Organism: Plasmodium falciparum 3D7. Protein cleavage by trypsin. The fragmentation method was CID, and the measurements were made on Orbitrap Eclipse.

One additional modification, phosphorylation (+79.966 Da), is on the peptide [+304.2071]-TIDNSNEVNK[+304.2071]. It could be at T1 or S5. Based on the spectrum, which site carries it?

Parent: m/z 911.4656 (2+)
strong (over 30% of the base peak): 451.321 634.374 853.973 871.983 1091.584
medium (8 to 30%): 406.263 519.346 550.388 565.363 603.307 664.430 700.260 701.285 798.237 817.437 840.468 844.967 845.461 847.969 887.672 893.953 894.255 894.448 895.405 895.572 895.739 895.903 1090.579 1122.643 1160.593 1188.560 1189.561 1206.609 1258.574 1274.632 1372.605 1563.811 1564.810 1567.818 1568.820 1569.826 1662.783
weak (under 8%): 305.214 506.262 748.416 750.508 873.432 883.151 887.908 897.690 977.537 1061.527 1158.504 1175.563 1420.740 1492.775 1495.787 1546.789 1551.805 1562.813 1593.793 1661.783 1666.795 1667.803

Site = S5; peptide = [+304.2071]-TIDNS[+79.9663]NEVNK[+304.2071]. The signal assigned to b2 at 519.346, b3 at 634.374 and y7 at 1188.560 is compatible with S5 and not with T1.

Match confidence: firm
Assignments: 634.37 = b3 | 451.32 = y1 | 565.36 = y2 | 1090.58 = y7-H3PO4 | 603.31 = y8-H3PO4(2+) | 664.43 = y3 | 1188.56 = y7 | 817.44 = b5-H3PO4 | 519.35 = b2 | 406.26 = b1 | 748.42 = b4 | 305.21 = whole tag | 1158.50 = b7